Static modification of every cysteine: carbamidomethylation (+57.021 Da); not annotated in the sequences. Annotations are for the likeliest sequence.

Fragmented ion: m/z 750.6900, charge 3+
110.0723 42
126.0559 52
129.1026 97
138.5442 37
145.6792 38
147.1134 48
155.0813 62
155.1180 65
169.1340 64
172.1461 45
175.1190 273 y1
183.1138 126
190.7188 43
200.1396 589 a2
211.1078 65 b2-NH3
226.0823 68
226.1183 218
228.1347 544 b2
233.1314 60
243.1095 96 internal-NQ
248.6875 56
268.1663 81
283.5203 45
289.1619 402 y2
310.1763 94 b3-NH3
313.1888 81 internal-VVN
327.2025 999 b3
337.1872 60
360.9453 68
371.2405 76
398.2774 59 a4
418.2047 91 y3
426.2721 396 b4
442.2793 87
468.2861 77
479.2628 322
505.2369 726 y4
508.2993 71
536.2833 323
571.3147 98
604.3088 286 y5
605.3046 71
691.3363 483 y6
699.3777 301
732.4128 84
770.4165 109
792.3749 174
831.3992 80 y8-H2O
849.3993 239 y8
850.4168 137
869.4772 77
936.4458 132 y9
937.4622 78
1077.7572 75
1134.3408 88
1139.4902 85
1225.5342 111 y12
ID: NLVVVNQQESSDSGTSVSENR via the M+1 peak 0.35; else NLVVVN(deam)QQESSDSGTSVSENR 0.20; else NLVVVNQ(deam)QESSDSGTSVSENR 0.15; else NLVVVNQQ(deam)ESSDSGTSVSENR 0.15
Organism: Homo sapiens

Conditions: Taxon: Homo sapiens. Digestion enzyme: trypsin. These are HCD spectra.